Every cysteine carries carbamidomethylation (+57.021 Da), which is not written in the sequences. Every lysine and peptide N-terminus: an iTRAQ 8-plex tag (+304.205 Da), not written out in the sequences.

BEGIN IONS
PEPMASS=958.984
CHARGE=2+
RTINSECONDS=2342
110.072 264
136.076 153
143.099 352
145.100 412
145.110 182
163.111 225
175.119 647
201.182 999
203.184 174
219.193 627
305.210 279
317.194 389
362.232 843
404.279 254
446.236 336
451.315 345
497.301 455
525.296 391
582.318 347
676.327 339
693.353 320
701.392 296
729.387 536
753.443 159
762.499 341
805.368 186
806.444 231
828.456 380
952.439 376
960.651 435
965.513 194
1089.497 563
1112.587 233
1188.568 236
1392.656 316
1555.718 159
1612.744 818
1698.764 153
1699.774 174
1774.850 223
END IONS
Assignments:
y1 175.119
y3 317.194
y4 446.236
y6 676.327
y7 805.368
y8 952.439
y9 1089.497
y10 1188.568
y12 1392.656
y13 1555.718
b1 362.232
b2 525.296
b3 582.318
b4 729.387
b5 828.456
b6 965.513
b7 1112.587
a2 497.301
a4 701.392
H immonium 110.072
Y immonium 136.076
Sequence: GYGFVHFETEEAAR
Match probability: 0.90
Calculated mass: 1915.9371 Da; Explained intensity: 53%; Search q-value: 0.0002; Order taken from the database: T9-E10

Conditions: Biological source: Penaeus vannamei. Experimental condition: material: hepatopancreas; treatment: white spot syndrome virus infection; time: 12 h post infection. Peptides were produced with trypsin as the protease. The instrument was Q Exactive HF.